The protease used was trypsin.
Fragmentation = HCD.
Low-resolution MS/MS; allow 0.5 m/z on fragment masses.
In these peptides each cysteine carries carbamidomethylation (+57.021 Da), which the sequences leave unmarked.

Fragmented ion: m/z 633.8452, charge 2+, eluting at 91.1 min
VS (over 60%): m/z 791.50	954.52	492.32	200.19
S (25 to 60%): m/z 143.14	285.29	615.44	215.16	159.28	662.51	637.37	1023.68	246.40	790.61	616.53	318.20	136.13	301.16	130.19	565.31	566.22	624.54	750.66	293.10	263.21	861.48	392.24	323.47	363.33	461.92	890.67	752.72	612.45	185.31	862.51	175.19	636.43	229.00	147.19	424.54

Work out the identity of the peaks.
- y1, 175.19
- y4, 492.32
- y6, 662.51
- y7, 791.50
- y8, 954.52
- b2, 143.14
- b3, 200.19
- a4, 285.29
- imm Y, 136.13

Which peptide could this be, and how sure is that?
AAGLYEAVGFLR
Posterior probability: 0.99

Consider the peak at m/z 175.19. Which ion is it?
The signal at m/z 175.19 is annotated y1: the last residue (R), charge 1+.